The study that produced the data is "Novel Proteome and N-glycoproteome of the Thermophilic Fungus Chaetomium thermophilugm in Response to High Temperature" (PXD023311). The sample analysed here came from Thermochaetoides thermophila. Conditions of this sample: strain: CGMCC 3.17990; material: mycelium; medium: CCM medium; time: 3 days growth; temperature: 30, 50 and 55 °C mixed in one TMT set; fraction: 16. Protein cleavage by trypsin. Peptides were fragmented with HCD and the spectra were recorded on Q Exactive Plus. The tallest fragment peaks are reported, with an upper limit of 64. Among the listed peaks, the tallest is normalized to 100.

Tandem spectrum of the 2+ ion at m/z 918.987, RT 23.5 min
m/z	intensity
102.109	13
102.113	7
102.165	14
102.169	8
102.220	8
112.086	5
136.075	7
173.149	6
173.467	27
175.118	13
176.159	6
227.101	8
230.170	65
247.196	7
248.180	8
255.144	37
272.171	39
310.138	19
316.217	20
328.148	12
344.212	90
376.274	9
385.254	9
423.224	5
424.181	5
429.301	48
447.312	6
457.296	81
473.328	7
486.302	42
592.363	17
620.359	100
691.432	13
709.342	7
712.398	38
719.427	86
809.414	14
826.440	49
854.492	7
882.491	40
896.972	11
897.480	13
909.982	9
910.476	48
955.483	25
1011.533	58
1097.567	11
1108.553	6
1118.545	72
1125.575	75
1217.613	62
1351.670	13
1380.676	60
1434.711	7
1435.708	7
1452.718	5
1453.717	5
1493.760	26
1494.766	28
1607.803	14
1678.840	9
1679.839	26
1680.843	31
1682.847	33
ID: [TMT6plex]-NLYVYENPETIPR
Estimated confidence: confident
PTMs: a TMT 6/10/11-plex tag on the N-terminus; Formula: C81[13C]4H130N19[15N]O25; Monoisotopic mass: 1835.9621 Da; Explained intensity: 83%; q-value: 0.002; Taxon: Chaetomium thermophilum
Explained peaks:
imm(R-NH3): 112.086
imm(Y): 136.075
y1: 175.118
internal PE: 227.101
whole tag: 230.170
y2-NH3: 255.144
y2: 272.171
internal PET-H2O: 310.138
a1: 316.217
internal PET: 328.148
b1: 344.212
y3: 385.254
a2: 429.301
b2: 457.296
y4: 486.302
a3: 592.363
b3: 620.359
a4: 691.432
y6: 712.398
b4: 719.427
y7-NH3: 809.414
y7: 826.440
a5: 854.492
b5: 882.491
precursor-H2O 2+: 909.982
precursor-NH3 2+: 910.476
y8: 955.483
b6: 1011.533
b7-NH3: 1108.553
y9: 1118.545
b7: 1125.575
y10: 1217.613
b9: 1351.670
y11: 1380.676
b10-H2O: 1434.711
b10-H2O M+1: 1435.708
b10: 1452.718
b10 M+1: 1453.717
y12: 1493.760
y12 M+1: 1494.766